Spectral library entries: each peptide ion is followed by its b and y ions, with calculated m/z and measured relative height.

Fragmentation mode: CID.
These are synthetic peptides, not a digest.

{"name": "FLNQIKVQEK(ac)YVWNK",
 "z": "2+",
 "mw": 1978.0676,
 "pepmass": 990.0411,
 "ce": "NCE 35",
 "mass": [375.203,447.235,486.287,503.261,504.761,546.303,550.809,568.790,616.345,635.861,709.367,717.393,738.914,744.440,766.927,802.943,843.509,859.967,879.472,916.988,971.567,1008.515,1100.610,1136.573,1235.642,1270.715,1363.737,1433.779,1476.821,1532.847,1604.880,1718.927,1832.969],
 "ab": [4,42,7,12,1,22,1,2,27,8,24,6,3,8,3,9,36,54,33,13,73,28,20,42,82,19,100,20,18,82,2,21,2],
 "label": ["b3","y3","b8^2","b4","y7^2","y4","b9^2","y8^2","b5","b10^2","y5","b11^2","y11^2","b6","b12^2","y12^2","b7","y13^2","y6","b14^2","b8","y7","b9","y8","y9","b10","y10","b11","y11","b12","y12","y13","b14"]}

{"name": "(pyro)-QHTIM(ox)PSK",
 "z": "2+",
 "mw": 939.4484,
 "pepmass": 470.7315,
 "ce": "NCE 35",
 "mass": [147.113,234.145,249.098,331.198,350.146,397.679,415.215,463.230,478.233,591.317,610.265,692.365,794.350],
 "ab": [4,6,67,100,53,2,4,52,74,41,89,96,5],
 "label": ["y1","y2","b2","y3","b3","b7^2","y7^2","b4","y4","y5","b5","y6","b7"]}

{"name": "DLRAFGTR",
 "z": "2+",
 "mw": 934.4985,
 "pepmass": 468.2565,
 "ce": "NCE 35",
 "mass": [175.119,354.201,410.743,480.257,551.294,761.394],
 "ab": [1,2,100,1,4,2],
 "label": ["y1","y6^2","y7^2","y4","y5","b7"]}